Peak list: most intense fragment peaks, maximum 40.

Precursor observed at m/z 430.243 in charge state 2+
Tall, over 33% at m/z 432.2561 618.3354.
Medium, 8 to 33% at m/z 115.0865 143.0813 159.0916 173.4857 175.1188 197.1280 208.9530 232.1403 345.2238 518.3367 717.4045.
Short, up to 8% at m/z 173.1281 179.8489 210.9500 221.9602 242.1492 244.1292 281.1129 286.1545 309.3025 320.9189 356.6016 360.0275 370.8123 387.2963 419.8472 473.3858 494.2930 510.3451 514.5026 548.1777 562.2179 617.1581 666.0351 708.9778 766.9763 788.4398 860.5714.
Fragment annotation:
a2	115.0865
b2	143.0813
W immonium	159.0916
y1	175.1188
y2	232.1403
b3	242.1492
int. VW	286.1545
y3	345.2238
y4	432.2561
y5	618.3354
y6	717.4045
y7	788.4398
Candidates: {"AAVWSLGR": "confident"}
Modifications: none
Theoretical neutral mass: 858.4712 Da
Taxon: Chlamydomonas reinhardtii
Measured neutral mass: 858.471 Da
Residues whose order the peaks leave open: none

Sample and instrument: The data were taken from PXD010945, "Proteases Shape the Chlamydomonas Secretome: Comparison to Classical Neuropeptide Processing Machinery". Sample: Chlamydomonas reinhardtii. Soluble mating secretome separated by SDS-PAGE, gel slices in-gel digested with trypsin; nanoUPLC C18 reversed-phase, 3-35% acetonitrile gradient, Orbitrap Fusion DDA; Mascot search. Sample details: material: soluble secretome of mating gametes; extract: SDS-PAGE gel slice, tryptic digest. enzyme=trypsin. Mass spectrometer used: Orbitrap Fusion.